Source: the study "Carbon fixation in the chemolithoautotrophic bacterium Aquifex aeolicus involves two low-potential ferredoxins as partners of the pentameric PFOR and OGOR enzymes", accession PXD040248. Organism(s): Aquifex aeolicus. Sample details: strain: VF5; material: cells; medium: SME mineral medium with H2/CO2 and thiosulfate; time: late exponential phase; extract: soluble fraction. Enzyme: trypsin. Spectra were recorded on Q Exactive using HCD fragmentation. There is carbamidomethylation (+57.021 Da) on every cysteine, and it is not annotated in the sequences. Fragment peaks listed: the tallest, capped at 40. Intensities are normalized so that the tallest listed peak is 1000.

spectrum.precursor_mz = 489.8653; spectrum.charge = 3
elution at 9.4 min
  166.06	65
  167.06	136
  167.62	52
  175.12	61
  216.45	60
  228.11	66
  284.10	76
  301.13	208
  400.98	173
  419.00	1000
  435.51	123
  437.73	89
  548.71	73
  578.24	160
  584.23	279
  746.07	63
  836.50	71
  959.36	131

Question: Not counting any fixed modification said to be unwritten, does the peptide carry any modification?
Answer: No reportable modification.

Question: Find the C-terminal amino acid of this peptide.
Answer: Arginine, R.

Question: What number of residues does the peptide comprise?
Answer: 11 amino acid residues.

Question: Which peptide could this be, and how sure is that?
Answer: YHAHDEHNECR
Match confidence: 99%
Not ruled out: none found

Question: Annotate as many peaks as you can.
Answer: 175.12 -> y1 | 578.24 -> y4 | 959.36 -> y7 | 548.71 -> y8^2+ | 584.23 -> y9^2+ | 435.51 -> y10^3+ | 301.13 -> b2